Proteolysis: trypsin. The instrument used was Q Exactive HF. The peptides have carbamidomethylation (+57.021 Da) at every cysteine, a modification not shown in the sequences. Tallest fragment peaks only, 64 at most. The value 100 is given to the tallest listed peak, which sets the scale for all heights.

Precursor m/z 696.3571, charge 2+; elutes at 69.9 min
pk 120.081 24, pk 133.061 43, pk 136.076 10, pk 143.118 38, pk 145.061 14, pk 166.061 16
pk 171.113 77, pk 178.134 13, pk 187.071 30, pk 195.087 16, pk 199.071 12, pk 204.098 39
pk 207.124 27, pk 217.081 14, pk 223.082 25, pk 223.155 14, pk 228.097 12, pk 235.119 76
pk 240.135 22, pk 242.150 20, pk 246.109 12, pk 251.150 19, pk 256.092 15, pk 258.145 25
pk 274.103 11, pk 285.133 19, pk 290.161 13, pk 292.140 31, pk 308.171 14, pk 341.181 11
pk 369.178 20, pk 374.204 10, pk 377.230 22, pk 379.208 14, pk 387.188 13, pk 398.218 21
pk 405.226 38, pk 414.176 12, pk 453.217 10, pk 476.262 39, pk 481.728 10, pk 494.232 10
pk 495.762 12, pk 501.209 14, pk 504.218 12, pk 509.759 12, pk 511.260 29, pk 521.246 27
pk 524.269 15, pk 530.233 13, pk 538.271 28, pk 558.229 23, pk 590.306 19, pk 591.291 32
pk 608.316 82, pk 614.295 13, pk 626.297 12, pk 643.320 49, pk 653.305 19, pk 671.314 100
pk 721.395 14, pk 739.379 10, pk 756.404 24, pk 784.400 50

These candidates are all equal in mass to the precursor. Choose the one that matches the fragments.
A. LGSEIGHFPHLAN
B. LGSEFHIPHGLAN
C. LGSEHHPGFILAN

Answer B: LGSEFHIPHGLAN. Matched b and y ions stand at 6 for A, 13 for B and 7 for C.

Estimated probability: 99%
Ion assignments:
* 133.061 = y1 +N
* 204.098 = y2 +A
* 374.204 = y4 +GL
* 511.260 = y5 +H
* 608.316 = y6 +P
* 721.395 = y7 +I
* 171.113 = b2 +LG
* 258.145 = b3 +S
* 387.188 = b4 +E
* 671.314 = b6 +FH
* 784.400 = b7 +I
* 509.759 = b9^2+ +PH
* 538.271 = b10^2+ +G
* 187.071 = y2-NH3
* 494.232 = y5-NH3
* 591.291 = y6-NH3
* 240.135 = b3-H2O
* 369.178 = b4-H2O
* 653.305 = b6-H2O
* 143.118 = a2
* 643.320 = a6
* 756.404 = a7
* 145.061 = internal-GS
* 195.087 = internal-HG
* 199.071 = internal-SE-H2O
* 207.124 = internal-PH-CO
* 217.081 = internal-SE
* 223.155 = internal-HI-CO
* 235.119 = internal-PH
* 242.150 = internal-GLA
* 251.150 = internal-HI
* 256.092 = internal-GSE-H2O
* 274.103 = internal-GSE
* 285.133 = internal-FH
* 292.140 = internal-PHG
* 308.171 = internal-HGL
* 379.208 = internal-HGLA
* 398.218 = internal-FHI
* 405.226 = internal-IPHG
* 414.176 = internal-EFH
* 476.262 = internal-PHGLA
* 501.209 = internal-SEFH
* 120.081 = F immonium